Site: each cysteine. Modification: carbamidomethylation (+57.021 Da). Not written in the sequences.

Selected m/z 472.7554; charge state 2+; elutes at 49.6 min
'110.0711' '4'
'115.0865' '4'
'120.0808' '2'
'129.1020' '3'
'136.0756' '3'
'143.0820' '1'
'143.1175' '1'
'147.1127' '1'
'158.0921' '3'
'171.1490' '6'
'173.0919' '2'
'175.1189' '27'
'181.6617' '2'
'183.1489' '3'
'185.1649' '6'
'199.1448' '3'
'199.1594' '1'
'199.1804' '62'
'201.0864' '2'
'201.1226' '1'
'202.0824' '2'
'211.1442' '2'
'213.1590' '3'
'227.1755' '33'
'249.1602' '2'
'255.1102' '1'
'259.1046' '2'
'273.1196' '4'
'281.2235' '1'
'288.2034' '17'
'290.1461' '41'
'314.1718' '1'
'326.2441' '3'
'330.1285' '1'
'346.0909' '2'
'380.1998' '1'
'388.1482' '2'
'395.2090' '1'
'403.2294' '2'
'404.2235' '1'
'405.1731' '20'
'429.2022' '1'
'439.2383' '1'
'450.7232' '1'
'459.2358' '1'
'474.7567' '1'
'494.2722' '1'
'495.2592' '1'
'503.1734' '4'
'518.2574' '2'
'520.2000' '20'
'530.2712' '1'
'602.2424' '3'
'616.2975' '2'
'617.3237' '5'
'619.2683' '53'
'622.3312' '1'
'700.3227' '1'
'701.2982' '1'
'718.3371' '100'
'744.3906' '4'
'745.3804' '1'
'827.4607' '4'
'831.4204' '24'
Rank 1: ILVVDDDR, probability 0.99
PTMs: none
Precursor error: -1.3 ppm
Share of listed intensity explained: 82%
Cleavages seen: 7 of 7
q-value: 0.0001
From protein: Response regulator MprA (mprA, P9WGM9)
Species: Mycobacterium tuberculosis
Residues whose order the peaks leave open: none
Peak labels: 158.0921 y1-NH3; 171.1490 internal-VV-CO; 175.1189 y1; 185.1649 internal-LV-CO; 199.1448 internal-VV; 199.1804 a2; 213.1590 internal-LV; 227.1755 b2; 273.1196 y2-NH3; 290.1461 y2; 314.1718 internal-VVD; 326.2441 b3; 330.1285 internal-VDD; 346.0909 internal-DDD; 388.1482 y3-NH3; 405.1731 y3; 503.1734 y4-NH3; 520.2000 y4; 602.2424 y5-NH3; 619.2683 y5; 700.3227 y6-H2O; 718.3371 y6; 831.4204 y7

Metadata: Sample origin: Mycobacterium tuberculosis H37Rv. Cleaved with trypsin. Spectra were acquired on Orbitrap Eclipse.